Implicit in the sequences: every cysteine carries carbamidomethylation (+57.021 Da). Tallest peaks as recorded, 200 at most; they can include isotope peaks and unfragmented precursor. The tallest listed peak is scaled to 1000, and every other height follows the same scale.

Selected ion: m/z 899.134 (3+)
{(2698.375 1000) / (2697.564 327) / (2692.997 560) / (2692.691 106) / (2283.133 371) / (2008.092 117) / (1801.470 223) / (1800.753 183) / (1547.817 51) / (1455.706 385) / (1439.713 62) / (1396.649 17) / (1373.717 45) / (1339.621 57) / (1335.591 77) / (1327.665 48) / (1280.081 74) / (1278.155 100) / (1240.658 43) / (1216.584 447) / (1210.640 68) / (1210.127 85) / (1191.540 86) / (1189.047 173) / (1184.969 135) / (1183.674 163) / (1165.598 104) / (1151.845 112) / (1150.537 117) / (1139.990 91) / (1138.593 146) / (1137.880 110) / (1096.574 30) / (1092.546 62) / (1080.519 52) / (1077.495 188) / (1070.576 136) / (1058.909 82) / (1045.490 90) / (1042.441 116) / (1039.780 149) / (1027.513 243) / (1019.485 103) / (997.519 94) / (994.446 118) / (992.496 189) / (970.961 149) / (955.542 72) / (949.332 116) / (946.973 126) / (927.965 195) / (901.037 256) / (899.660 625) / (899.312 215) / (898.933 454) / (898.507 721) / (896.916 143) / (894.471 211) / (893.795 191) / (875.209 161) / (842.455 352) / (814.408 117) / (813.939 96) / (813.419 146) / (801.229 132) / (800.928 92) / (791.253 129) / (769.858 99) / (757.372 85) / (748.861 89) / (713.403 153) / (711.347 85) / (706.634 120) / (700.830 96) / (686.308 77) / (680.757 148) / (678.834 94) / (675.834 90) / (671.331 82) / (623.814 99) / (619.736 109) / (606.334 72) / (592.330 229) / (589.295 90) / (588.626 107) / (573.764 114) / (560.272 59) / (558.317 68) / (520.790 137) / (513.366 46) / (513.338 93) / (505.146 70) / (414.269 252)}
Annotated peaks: 414.269 -> y4+ | 513.338 -> y5+ | 713.403 -> y7+ | 842.455 -> y8+ | 955.542 -> y9+ | 1070.576 -> y10+ | 1183.674 -> y11+ | 592.330 -> y11++ | 1240.658 -> y12+ | 1210.127 -> y22++ | 678.834 -> b11++ | 1455.706 -> b12+ | 813.419 -> b14++ | 1027.513 -> b18++ | 711.347 -> b6-NH3+ | 1339.621 -> b11-NH3+ | 1216.584 -> b22-H2O++ | 1210.640 -> y22++ iso1
Likeliest peptide: LYSVHQEGNK[hydroxyisobutyryl]NVGLDIEAEVPAVK
Match probability: 35%
Not ruled out: something unlisted - 65%
Measured neutral mass: 2694.380 Da

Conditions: The material is from Mus musculus. Recorded for this sample: material: kidney. The enzyme used for digestion was trypsin. Tandem mass spectra were obtained on timsTOF Pro. Peaks come from MaxQuant's processed lists, in which most multiply charged fragments are given as 1+.